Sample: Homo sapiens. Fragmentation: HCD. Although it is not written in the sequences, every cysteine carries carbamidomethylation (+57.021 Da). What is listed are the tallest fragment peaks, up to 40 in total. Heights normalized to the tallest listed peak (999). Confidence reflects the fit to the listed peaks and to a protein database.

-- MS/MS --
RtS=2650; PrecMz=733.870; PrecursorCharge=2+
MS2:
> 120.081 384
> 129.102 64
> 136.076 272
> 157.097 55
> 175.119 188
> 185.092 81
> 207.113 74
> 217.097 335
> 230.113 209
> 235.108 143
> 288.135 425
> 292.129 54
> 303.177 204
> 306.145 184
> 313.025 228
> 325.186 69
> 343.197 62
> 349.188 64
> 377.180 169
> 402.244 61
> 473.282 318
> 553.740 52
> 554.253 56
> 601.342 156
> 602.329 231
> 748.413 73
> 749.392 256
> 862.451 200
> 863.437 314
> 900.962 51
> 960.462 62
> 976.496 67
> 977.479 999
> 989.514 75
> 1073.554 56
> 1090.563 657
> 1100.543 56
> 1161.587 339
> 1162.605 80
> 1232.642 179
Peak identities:
- Imm-F, 120.081
- y1, 175.119
- a2, 207.113
- b2-H2O, 217.097
- internal-SAA, 230.113
- b2, 235.108
- b3-H2O, 288.135
- y2, 303.177
- b3, 306.145
- internal-SAAL, 343.197
- a4, 349.188
- b4, 377.180
- y3, 402.244
- y4, 473.282
- y5, 602.329
- y6, 749.392
- y7, 863.437
- y8-NH3, 960.462
- y8, 977.479
- y9-NH3, 1073.554
- y9, 1090.563
- y10, 1161.587
- y11, 1232.642
First choice: FSAALNNFQ[+0.9840]AVQR
ID confidence: 0.40
Also possible: FSAALNN[+0.9840]FQAVQR [0.30]; FSAALN[+0.9840]NFQAVQR [0.20]
Protein's organism: Homo sapiens
Neutral mass: 1465.725 Da